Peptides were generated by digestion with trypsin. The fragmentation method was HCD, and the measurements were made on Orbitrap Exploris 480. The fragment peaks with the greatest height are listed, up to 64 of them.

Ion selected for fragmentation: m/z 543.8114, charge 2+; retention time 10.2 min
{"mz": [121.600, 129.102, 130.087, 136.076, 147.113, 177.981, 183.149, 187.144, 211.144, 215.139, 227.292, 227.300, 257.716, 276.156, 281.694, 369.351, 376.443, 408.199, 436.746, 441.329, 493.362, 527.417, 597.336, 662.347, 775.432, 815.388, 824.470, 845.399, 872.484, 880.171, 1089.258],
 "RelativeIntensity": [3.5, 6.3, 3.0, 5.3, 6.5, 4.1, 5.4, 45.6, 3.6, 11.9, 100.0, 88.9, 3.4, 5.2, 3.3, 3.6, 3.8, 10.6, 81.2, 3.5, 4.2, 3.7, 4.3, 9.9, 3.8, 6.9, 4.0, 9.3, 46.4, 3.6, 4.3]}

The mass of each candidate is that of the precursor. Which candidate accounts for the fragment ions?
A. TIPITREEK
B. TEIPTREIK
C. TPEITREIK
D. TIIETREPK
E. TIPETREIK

Candidate A. Per candidate, the matched b and y ions number 7 for A, 1 for B, 1 for C, 4 for D and 5 for E.

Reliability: 99%
Assignments:
y1: 147.113
y2: 276.156
y5: 662.347
y6: 775.432
y7: 872.484
y7(2+): 436.746
b2: 215.139
y1-18: 129.102
y1-17: 130.087
a2: 187.144
int IP-28: 183.149
int IP: 211.144
int PITRE: 597.336